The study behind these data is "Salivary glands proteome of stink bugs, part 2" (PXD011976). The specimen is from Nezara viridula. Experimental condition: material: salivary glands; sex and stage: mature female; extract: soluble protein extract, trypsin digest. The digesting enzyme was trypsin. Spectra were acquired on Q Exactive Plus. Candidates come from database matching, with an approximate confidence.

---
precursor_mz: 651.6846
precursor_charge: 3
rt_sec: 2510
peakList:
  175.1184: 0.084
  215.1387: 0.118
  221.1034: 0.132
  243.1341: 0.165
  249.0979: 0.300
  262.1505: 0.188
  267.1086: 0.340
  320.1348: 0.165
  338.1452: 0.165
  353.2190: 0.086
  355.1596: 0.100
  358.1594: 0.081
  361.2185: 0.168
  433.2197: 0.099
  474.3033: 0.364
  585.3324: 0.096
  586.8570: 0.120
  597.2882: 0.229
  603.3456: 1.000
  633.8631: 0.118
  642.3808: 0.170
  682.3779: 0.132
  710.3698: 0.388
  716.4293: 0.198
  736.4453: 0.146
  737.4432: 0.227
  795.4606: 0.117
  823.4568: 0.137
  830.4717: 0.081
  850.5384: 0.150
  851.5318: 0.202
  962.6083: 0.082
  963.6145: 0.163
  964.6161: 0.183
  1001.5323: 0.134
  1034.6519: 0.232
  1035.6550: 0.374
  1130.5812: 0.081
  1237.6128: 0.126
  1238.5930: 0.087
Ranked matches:
#1 [Gln->pyro-Glu]-QKDELIIEGNNIELVSR (confidence 90%)
Molecular formula: C84H141N23O30 | Calculated monoisotopic mass: 1952.0215 Da | Mass error: +5.4 ppm | Explained intensity: 53% | Bonds covered: 12 of 16 | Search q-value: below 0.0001 | Species: Nezara viridula | Observed mass: 1952.032 Da | Order taken from the database: Q1-D3, E4-L5, G9-N10
Peak identities: 175.1184 [y1]; 215.1387 [internal EL-CO]; 243.1341 [internal EL]; 262.1505 [y2]; 355.1596 [b3]; 358.1594 [internal DEL]; 361.2185 [y3]; 474.3033 [y4]; 585.3324 [y5-H2O]; 597.2882 [b5]; 603.3456 [y5]; 682.3779 [a6]; 710.3698 [b6]; 716.4293 [y6]; 795.4606 [a7]; 823.4568 [b7]; 830.4717 [y7]; 1001.5323 [y9]; 1130.5812 [y10]; 1237.6128 [b11]